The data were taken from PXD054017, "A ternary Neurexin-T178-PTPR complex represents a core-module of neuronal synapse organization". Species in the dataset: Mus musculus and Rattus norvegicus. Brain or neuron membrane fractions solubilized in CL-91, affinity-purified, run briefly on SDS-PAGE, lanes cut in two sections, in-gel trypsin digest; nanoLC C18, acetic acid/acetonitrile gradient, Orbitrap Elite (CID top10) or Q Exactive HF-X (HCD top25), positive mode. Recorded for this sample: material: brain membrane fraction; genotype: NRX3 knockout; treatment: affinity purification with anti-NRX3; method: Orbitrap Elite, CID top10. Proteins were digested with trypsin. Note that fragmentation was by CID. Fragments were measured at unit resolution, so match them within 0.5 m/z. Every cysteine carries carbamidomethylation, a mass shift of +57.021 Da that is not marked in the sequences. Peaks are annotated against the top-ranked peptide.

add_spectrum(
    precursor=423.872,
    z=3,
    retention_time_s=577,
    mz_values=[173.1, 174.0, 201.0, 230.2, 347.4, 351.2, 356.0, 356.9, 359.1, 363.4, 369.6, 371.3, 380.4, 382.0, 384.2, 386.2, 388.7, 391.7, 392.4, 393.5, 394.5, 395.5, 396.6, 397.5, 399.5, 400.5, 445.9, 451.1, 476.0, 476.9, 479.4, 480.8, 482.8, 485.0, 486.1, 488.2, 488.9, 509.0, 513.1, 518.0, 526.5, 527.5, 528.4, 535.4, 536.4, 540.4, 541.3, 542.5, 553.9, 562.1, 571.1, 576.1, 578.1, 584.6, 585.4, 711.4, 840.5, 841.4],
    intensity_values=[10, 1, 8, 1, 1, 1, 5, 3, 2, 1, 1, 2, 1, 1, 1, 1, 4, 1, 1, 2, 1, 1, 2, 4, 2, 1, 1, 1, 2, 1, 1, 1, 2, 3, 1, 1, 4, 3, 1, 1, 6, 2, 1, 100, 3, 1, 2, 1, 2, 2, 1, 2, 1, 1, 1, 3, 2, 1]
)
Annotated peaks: 711.4: y6, 485.0: y8++ +QE, 535.4: y9++ +T, 201.0: b2 +TV, 476.0: y8-H2O++, 526.5: y9-H2O++, 541.3: b5-H2O, 173.1: a2
Ranked matches:
#1 TVTQEPENHSK: near certain, 99%
Modified residues: none; Theoretical neutral mass: 1268.5997 Da; Matched intensity: 61%; Cleavages seen: 3 of 10; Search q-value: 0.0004; Source protein: ATP-binding cassette sub-family D member 2 (Abcd2, Q61285); Neutral mass: 1268.594 Da; Stretches of unproven order: T1-V2, Q4-E5, P6-K11